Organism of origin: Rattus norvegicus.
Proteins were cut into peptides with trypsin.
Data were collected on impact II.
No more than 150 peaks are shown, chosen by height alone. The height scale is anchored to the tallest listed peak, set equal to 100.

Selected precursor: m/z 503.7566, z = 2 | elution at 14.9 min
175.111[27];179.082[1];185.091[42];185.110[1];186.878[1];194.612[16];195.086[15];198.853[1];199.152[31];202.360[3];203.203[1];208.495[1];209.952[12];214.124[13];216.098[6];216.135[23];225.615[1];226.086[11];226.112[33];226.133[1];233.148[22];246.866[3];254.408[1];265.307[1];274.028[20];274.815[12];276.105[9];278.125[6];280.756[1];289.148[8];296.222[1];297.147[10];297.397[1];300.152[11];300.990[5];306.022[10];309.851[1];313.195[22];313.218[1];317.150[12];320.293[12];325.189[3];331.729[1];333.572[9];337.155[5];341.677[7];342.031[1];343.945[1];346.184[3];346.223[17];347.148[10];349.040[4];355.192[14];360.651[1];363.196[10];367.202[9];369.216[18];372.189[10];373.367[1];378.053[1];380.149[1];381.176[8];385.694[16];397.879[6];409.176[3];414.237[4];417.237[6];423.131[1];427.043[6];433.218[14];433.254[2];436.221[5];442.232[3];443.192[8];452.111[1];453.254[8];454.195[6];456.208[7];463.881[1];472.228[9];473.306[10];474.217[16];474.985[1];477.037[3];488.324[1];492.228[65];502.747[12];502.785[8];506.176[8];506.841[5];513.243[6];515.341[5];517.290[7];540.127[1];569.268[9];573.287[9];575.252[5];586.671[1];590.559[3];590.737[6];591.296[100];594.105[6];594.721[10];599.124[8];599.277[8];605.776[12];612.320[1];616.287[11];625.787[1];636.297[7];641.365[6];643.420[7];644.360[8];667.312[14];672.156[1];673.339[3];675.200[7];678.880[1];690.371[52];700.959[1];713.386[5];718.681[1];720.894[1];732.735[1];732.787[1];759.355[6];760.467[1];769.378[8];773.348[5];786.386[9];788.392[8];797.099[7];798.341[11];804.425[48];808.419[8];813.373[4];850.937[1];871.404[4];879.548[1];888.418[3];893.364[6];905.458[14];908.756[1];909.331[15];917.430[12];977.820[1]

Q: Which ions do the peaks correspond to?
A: a2 175.111; b2-H2O 185.091; y2-H2O 216.135; a3 289.148; b3 317.150; internal TNVV 414.237; internal NVVE 442.232; y4-H2O 474.217; y4 492.228; y5-H2O 573.287; y5 591.296; y6-NH3 673.339; y6 690.371; y7-H2O 786.386; y7 804.425; y8-NH3 888.418; y8 905.458

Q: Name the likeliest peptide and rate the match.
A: TTNVVEESK
Confidence in the match: 0.95
Lower-ranked matches: none